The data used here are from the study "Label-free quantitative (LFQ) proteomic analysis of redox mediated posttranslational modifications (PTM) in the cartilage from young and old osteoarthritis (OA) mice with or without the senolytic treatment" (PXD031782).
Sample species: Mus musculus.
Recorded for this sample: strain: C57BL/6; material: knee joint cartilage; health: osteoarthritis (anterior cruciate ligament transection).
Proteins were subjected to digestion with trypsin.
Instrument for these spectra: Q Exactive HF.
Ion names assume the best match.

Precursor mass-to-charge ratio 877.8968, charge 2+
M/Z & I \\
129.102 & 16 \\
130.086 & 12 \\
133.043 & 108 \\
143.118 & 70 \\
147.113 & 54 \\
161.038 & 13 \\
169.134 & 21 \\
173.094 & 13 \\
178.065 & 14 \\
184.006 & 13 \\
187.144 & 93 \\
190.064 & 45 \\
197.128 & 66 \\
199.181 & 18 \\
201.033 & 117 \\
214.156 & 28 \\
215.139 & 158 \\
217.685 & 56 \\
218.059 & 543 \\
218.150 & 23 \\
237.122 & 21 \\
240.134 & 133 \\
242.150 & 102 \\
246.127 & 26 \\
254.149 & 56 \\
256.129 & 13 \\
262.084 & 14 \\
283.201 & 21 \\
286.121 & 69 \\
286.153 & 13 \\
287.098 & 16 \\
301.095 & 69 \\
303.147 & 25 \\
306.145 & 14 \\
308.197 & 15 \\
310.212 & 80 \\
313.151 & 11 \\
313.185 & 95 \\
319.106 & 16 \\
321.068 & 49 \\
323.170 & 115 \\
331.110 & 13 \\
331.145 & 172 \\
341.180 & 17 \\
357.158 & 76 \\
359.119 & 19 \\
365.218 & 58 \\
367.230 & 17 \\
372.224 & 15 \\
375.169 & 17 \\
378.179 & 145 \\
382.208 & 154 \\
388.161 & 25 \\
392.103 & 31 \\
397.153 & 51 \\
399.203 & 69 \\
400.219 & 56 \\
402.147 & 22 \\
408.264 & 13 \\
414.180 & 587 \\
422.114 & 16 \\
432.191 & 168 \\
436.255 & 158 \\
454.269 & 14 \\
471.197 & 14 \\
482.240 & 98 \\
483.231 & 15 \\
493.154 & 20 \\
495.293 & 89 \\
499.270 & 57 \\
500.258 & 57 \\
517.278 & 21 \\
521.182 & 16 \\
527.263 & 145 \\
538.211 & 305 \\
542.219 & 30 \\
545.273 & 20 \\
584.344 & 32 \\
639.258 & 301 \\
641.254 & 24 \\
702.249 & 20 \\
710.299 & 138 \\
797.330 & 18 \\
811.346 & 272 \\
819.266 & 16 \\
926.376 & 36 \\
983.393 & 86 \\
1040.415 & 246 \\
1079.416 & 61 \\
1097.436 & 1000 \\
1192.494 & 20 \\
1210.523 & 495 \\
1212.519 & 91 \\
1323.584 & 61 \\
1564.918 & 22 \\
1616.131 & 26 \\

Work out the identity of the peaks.
y1 147.11
y2 218.15
y3 378.18
y4 538.21
y5 639.26
y6 710.30
y7 811.35
y8 926.38
y9 983.39
y10 1040.42
y11 1097.44
y12 1210.52
b2 218.06
b3 331.15
b4 432.19
b5 545.27
y1-H2O 129.10
y1-NH3 130.09
y4-NH3 521.18
y11-H2O 1079.42
y12-H2O 1192.49
b4-H2O 414.18
b5-H2O 527.26
a2 190.06
a3 303.15
a5 517.28
int. TA 173.09
int. IT-CO 187.14
int. IT-H2O 197.13
int. IT 215.14
int. TC(+57.02) 262.08
int. GGGD 287.10
int. C(+57.02)C(+57.02) 321.07
int. C(+57.02)IT-H2O 357.16
int. C(+57.02)IT 375.17
int. C(+57.02)C(+57.02)A 392.10
int. TC(+57.02)C(+57.02) 422.11
int. ATC(+57.02)C(+57.02) 493.15
immonium C(cam) 133.04

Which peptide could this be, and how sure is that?
GC(+57.02)ITIIGGGDTATC(+57.02)C(+57.02)AK [0.99]

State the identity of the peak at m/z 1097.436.
The peak at m/z 1097.436 is assigned to y11, which represents the last 11 residues (GGGDTATCCAK), charge 1+.

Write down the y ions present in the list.
y1, y2, y3, y4, y5, y6, y7, y8, y9, y10, y11 and y12.